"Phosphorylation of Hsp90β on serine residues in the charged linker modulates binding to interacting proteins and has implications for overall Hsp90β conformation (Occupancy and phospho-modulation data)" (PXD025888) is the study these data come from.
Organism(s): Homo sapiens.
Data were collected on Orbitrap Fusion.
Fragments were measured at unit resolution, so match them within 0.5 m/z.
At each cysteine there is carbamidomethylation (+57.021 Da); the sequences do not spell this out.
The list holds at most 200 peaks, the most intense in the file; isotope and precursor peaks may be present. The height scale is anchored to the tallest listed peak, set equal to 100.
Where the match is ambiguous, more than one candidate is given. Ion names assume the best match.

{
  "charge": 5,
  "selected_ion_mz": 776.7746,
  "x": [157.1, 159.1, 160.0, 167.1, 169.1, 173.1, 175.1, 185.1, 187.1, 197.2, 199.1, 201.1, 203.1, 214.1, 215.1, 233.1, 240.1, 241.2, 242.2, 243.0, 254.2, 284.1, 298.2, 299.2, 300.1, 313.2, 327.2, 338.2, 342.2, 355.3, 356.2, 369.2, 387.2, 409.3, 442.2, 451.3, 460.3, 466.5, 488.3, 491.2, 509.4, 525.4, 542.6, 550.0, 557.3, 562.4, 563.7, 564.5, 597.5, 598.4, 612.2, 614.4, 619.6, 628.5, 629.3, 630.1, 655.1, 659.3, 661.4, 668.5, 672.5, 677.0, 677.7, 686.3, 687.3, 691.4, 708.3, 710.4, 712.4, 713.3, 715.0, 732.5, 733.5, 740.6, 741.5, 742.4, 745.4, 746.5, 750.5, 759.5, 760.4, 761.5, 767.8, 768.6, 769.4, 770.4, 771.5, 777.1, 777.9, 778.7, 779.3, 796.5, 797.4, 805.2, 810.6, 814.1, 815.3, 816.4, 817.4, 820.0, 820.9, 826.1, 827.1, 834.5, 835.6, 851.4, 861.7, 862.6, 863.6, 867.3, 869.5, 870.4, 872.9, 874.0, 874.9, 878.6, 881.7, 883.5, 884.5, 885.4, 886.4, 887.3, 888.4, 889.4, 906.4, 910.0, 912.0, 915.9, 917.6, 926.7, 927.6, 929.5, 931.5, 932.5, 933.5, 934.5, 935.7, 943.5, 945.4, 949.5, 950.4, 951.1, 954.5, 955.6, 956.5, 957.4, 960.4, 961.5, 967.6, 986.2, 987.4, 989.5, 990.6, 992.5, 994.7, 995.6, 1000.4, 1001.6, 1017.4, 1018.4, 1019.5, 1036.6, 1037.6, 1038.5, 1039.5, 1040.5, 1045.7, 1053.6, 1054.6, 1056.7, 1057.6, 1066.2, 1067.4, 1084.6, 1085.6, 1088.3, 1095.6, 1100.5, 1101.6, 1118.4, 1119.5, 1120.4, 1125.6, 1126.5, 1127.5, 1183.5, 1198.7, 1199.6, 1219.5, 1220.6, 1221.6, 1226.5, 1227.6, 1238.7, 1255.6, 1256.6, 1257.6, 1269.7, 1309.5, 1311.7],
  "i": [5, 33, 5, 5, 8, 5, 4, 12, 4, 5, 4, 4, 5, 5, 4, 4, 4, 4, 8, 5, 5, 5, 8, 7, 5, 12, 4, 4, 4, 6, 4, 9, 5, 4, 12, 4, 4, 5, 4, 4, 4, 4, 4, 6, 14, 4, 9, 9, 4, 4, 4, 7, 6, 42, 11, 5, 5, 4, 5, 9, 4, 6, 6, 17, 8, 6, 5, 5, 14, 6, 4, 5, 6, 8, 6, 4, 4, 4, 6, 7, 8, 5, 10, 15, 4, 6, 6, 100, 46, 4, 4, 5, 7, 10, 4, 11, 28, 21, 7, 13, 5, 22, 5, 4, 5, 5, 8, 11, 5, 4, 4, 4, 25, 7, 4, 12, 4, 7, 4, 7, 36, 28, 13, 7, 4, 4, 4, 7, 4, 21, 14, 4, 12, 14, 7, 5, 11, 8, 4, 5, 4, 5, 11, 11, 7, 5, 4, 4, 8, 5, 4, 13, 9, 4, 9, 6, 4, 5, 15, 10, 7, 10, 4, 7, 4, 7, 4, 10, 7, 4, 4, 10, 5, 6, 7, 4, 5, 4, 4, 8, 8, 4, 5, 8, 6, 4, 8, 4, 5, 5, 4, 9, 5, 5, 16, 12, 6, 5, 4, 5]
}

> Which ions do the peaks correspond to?
Imm-W = 159.1 | y_1 = 185.1 | y_2 = 313.2 | y_3 = 442.2 | y_4 = 557.3 | b_5 = 562.4 | b_11^2 = 628.5 | b_6 = 661.4 | y_5 = 686.3 | y_5 iso1 = 687.3 | b_13^2 = 712.4 | b_7 = 760.4 | y_6 = 815.3 | y_21^3 = 820.0 | b_23^3 = 826.1 | y_7 = 886.4 | b_17^2 = 926.7 | b_9 = 989.5 | b_9 iso1 = 990.6 | b_18^2 = 994.7 | y_8 = 1017.4 | y_8 iso1 = 1018.4 | y_9 = 1118.4 | y_9 iso1 = 1119.5 | b_10 = 1126.5 | b_10 iso1 = 1127.5 | y_10 = 1219.5 | b_11 = 1255.6 | b_11 iso1 = 1256.6

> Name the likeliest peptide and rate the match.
{"R(+10.01)PPNSVVTQHEPAGQNEK(+8.01)PVGSFWTTMAEEDEQR(+10.01)": "99%"}

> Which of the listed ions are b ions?
b5, b6, b7, b9, b10, b11, b13, b17, b18 and b23.